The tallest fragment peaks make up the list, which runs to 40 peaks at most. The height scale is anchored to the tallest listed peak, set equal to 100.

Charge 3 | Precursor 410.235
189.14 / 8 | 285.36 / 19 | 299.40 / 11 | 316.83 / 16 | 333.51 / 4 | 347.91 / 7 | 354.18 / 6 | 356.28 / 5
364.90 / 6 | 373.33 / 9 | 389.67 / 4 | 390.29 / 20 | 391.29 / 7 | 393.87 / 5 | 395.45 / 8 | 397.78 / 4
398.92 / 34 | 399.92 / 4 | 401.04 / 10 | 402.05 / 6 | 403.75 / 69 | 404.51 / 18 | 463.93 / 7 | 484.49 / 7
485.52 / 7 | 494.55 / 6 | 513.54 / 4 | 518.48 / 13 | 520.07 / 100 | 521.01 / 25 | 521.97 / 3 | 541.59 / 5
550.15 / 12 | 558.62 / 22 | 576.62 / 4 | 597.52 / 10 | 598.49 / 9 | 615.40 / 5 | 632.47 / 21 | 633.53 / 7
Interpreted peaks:
mz,ion
390.29,y4
518.48,y5
632.47,y6
316.83,y6 2+
494.55,y9 2+
558.62,y10 2+
484.49,b4
597.52,b5
299.40,b5 2+
615.40,y6-NH3
373.33,y7 2+ or y4-NH3
403.75,parent-H2O 3+
391.29,y4 13C
633.53,y6 13C
Candidate: IKELINQGGEK
Probability: 99%
Mods: none | Calculated mass: 1227.6823 Da | Backbone bonds with an ion: 6 of 10 | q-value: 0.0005

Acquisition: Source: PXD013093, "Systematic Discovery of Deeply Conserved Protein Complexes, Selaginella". Taxonomy: Selaginella moellendorffii. Recorded for this sample: run type: fraction series; material: green tissue; extract: native protein extract, size exclusion chromatography; fraction: SEC fraction 23. Digestion was done with trypsin. What were the spectra measured on? Orbitrap Fusion Lumos. Fragment tolerance: 0.5 m/z.